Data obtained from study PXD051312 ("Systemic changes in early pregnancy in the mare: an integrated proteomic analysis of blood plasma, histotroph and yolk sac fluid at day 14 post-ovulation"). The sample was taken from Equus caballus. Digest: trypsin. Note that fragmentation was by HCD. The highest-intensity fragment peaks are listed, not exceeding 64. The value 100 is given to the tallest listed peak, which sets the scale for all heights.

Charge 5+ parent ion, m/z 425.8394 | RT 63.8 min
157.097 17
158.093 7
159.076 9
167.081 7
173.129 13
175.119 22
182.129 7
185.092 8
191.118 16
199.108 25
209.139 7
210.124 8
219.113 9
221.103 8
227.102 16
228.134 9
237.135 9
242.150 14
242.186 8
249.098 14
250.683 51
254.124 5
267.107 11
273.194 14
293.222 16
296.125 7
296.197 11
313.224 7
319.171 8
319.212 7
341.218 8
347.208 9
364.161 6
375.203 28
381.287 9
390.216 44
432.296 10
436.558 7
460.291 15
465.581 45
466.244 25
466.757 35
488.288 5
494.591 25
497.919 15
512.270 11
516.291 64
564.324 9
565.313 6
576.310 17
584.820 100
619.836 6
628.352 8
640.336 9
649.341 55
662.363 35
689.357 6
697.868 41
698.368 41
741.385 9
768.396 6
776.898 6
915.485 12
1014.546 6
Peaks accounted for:
m/z 175.119: y1+ +R
m/z 319.171: y3+ +GS
m/z 466.244: y4+ +F
m/z 565.313: y5+ +V
m/z 662.363: y6+ +P
m/z 466.757: y8++ +NR
m/z 516.291: y9++ +V
m/z 584.820: y10++ +H
m/z 390.216: y10+++
m/z 649.341: y11++ +E
m/z 697.868: y12++ +P
m/z 465.581: y12+++
m/z 741.385: y13++ +S
m/z 494.591: y13+++
m/z 776.898: y14++ +A
m/z 242.186: b2+ +LK
m/z 313.224: b3+ +A
m/z 460.291: b4+ +F
m/z 158.093: y1-NH3+
m/z 915.485: y8-NH3+
m/z 1014.546: y9-NH3+
m/z 576.310: y10-NH3++
m/z 640.336: y11-H2O++
m/z 689.357: y12-NH3++
m/z 768.396: y14-NH3++
m/z 296.197: b3-NH3+
m/z 432.296: a4+
m/z 157.097: internal-SP-CO
m/z 159.076: internal-AS
m/z 167.081: internal-SP-H2O
m/z 185.092: internal-SP
m/z 191.118: internal-AF-CO
m/z 199.108: internal-PE-CO
m/z 209.139: internal-HV-CO
m/z 219.113: internal-AF
m/z 227.102: internal-PE
m/z 237.135: internal-HV
m/z 249.098: internal-EH-H2O
m/z 267.107: internal-EH
m/z 347.208: internal-KAF
m/z 364.161: internal-PEH
m/z 698.368: y12++ isotope
Sequence: LKAFLASPEHVNRPVFGSR
Reliability: 0.99
Also possible: none
PTMs: none; Elemental formula: C97H153N29O25; Theoretical neutral mass: 2124.1592 Da; Bond coverage: 15 of 18; Protein: Glutathione S-transferase (LOC100053249, A0A9L0TQI2); Position in protein: 190-208; Protein's organism: Equus caballus; Order taken from the database: L1-K2, N12-R13, G17-S18